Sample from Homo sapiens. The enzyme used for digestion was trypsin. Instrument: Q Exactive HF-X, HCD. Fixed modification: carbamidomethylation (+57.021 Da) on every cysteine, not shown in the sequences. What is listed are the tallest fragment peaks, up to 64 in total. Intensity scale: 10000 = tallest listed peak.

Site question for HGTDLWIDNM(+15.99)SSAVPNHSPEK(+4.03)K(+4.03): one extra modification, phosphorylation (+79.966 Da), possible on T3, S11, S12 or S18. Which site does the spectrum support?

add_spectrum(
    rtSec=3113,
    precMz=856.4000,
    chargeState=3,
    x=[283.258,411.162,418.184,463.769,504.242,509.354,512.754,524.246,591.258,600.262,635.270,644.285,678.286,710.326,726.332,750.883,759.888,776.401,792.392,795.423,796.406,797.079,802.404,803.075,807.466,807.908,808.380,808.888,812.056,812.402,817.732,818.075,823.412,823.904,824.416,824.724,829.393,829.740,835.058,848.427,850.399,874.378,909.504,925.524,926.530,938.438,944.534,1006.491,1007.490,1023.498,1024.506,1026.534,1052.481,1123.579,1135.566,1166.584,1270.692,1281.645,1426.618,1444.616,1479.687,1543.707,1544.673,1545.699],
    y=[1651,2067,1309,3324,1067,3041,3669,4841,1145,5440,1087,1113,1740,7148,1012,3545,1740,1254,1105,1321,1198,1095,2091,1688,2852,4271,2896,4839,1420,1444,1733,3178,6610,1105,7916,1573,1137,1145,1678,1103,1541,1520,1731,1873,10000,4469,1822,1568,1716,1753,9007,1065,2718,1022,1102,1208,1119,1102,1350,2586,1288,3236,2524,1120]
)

Modification site S18, peptide HGTDLWIDNM(+15.99)SSAVPNHS(+79.97)PEK(+4.03)K(+4.03). Supporting ion data: y8++ at 512.754, y8 at 1024.506 and b13 at 1444.616. Fit: S18, not S12. On the basis of y8++ at 512.754, y8 at 1024.506 and b13 at 1444.616, the site that fits is S18, not S11. The site that agrees with b6 at 710.326, b7 at 823.412 and y8 at 1024.506 is S18 and not T3.

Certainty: 99%
Assignments: [(926.530, "y8-H3PO4"), (1024.506, "y8"), (710.326, "b6"), (823.412, "b7"), (600.262, "b10++"), (524.246, "b5"), (938.438, "b8"), (512.754, "y8++"), (463.769, "y8-H3PO4++"), (509.354, "y4"), (1052.481, "b9"), (1444.616, "b13"), (411.162, "b4"), (678.286, "b12-H2O++"), (1007.490, "y8-NH3"), (283.258, "y2"), (1006.491, "y8-H2O"), (850.399, "precursor-H2O+++"), (1426.618, "b13-H2O"), (1479.687, "b14-CH4SO"), (1166.584, "y21-H3PO4++"), (591.258, "b10-H2O++"), (1270.692, "y12-H3PO4"), (823.904, "y15-H3PO4++"), (1281.645, "y11"), (635.270, "b11-NH3++"), (504.242, "y8-NH3++"), (1123.579, "y9")]